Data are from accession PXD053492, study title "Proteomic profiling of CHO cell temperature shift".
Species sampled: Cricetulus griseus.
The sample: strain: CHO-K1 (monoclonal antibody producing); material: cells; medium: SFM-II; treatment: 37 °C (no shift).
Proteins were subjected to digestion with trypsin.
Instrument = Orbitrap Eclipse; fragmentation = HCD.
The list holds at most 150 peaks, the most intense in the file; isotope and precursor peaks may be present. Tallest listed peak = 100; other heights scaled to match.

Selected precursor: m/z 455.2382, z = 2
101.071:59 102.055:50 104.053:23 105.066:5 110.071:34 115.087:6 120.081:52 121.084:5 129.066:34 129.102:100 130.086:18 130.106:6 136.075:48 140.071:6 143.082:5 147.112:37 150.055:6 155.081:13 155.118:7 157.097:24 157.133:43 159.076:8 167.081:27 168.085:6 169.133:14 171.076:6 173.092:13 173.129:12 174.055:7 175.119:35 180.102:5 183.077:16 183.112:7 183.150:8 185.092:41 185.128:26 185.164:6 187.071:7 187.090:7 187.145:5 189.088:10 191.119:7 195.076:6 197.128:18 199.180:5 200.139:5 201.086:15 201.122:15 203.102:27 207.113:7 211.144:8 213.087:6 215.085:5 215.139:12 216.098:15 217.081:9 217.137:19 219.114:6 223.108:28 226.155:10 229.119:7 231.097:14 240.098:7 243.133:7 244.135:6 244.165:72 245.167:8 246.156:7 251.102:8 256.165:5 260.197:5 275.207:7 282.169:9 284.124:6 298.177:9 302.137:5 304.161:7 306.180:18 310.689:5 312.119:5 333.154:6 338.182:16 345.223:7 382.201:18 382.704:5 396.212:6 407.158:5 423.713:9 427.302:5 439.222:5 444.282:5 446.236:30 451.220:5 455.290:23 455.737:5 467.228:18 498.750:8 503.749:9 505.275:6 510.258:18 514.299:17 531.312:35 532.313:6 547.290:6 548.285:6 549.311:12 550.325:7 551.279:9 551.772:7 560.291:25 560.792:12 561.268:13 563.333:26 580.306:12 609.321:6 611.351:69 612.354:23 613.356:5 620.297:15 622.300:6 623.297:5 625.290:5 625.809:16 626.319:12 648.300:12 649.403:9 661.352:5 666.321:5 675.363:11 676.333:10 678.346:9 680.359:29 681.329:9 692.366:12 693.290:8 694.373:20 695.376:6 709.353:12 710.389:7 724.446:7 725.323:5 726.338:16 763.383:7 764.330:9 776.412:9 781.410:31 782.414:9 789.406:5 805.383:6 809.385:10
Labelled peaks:
y1 147.11
y2 244.17
y4 444.28
y5 531.31
y6 694.37
y7 781.41
b2 129.07
b3 216.10
y1-H2O 129.10
y1-NH3 130.09
y2-H2O 226.16
y7-H2O++ 382.20
b7-H2O 648.30
a2 101.07
parent-H2O++ 446.24
internal SIP 298.18
internal YSSI 451.22
immonium Y 136.08
y1-H2O 13C 130.11
y2 13C 245.17
y7-H2O++ 13C 382.70
y5 13C 532.31
y6 13C 695.38
y7 13C 782.41
Likeliest peptide: GASYSSIPK
Probability: 99%
Lower-ranked matches: n/a
PTMs: none; Precursor mass error: +1.6 ppm; Intensity explained: 28%; Order taken from the database: G1-A2, S6-I7